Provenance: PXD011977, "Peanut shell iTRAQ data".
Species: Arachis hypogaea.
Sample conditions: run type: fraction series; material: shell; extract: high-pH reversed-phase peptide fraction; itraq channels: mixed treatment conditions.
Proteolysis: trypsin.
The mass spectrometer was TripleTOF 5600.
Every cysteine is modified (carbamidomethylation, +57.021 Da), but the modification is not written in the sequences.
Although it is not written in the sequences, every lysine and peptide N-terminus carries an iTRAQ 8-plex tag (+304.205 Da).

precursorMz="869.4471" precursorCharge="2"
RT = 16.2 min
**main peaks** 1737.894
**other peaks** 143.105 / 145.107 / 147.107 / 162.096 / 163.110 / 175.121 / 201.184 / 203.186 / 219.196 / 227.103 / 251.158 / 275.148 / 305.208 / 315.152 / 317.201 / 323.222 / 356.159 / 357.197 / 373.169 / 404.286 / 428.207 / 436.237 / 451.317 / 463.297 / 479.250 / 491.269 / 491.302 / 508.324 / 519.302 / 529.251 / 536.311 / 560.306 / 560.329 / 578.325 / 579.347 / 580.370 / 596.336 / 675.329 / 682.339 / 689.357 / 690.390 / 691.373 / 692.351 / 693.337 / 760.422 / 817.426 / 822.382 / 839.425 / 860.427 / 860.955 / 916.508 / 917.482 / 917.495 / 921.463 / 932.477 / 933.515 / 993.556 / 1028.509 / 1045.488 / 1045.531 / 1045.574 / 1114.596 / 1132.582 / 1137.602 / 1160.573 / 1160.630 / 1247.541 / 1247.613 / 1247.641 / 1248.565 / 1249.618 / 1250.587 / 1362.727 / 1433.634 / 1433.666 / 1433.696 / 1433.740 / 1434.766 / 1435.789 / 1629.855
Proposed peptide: WSN(deam)EVQEAVQSR (99%)
Theoretical neutral mass: 1736.8636 Da; Error: +9.2 ppm; Bond coverage: 9 of 11; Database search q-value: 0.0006; Order not shown by the fragments: V9-S11
Assignments:
| m/z | ion |
|---|---|
| 175.121 | y1 |
| 463.297 | a1 |
| 491.302 | b1 |
| 560.306 | y5 |
| 578.325 | b2 |
| 675.329 | b3-18 |
| 689.357 | y6 |
| 693.337 | b3 |
| 817.426 | y7 |
| 822.382 | b4 |
| 860.427 | precursor-18^2 |
| 921.463 | b5 |
| 1028.509 | y9-17 |
| 1045.531 | y9 |
| 1160.573 | y10 |
| 1249.618 | b8 |